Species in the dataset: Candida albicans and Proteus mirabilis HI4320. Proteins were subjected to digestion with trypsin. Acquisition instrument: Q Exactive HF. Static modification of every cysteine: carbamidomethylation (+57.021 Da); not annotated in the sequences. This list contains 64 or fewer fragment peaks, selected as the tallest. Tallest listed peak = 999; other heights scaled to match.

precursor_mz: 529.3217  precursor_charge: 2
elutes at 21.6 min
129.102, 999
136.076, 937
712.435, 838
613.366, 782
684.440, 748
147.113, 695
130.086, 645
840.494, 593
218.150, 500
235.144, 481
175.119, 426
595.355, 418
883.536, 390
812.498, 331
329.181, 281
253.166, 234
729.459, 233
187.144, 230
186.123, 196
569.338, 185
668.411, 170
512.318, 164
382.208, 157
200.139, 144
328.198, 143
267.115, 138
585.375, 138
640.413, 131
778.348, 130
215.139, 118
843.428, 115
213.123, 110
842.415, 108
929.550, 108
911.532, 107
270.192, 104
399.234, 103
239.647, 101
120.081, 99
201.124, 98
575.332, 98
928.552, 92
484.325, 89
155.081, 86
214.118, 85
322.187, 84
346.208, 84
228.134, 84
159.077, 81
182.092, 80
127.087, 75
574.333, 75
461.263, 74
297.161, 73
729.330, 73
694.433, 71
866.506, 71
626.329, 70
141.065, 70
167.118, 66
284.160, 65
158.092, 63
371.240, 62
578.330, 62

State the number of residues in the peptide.
9 residues.

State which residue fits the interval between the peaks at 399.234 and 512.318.
Observed difference: 113.084. Matching residue: leucine or isoleucine (L/I). Residue mass: 113.084.

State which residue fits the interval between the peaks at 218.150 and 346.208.
For a gap of 128.058, the match is glutamine (Q), with residue mass 128.059.

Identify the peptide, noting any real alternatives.
1. IRELTVQAK	secure, 99%

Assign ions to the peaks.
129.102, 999 [y1-H2O]
136.076, 937 [?]
712.435, 838 [b6]
613.366, 782 [b5]
684.440, 748 [a6]
147.113, 695 [y1]
130.086, 645 [y1-NH3]
840.494, 593 [b7]
218.150, 500 [y2]
235.144, 481 [?]
175.119, 426 [?]
595.355, 418 [b5-H2O]
883.536, 390 [a8]
812.498, 331 [a7]
329.181, 281 [y3-NH3]
253.166, 234 [b2-NH3]
729.459, 233 [?]
187.144, 230 [int. LT-CO]
186.123, 196 [?]
569.338, 185 [?]
668.411, 170 [?]
512.318, 164 [b4]
382.208, 157 [b3-NH3]
200.139, 144 [y2-H2O]
328.198, 143 [y3-H2O]
267.115, 138 [?]
585.375, 138 [a5]
640.413, 131 [?]
778.348, 130 [?]
215.139, 118 [int. LT]
843.428, 115 [?]
213.123, 110 [?]
842.415, 108 [?]
929.550, 108 [?]
911.532, 107 [b8]
270.192, 104 [b2]
399.234, 103 [b3]
239.647, 101 [?]
120.081, 99 [?]
201.124, 98 [y2-NH3]
575.332, 98 [?]
928.552, 92 [?]
484.325, 89 [a4]
155.081, 86 [?]
214.118, 85 [?]
322.187, 84 [?]
346.208, 84 [y3]
228.134, 84 [int. VQ]
159.077, 81 [?]
182.092, 80 [?]
127.087, 75 [?]
574.333, 75 [?]
461.263, 74 [?]
297.161, 73 [?]
729.330, 73 [?]
694.433, 71 [?]
866.506, 71 [?]
626.329, 70 [?]
141.065, 70 [?]
167.118, 66 [?]
284.160, 65 [?]
158.092, 63 [?]
371.240, 62 [a3]
578.330, 62 [?]

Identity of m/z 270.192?
m/z 270.192 is labelled b2, which refers to the first 2 residues (IR), charge 1+.

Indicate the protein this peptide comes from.
Flagellin 1 (fliC1, P42272, Proteus mirabilis), residues 92 to 100 (other genes whose proteins hold it: 5).

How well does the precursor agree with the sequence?
The error is -0.3 ppm relative to the theoretical m/z of 529.3218.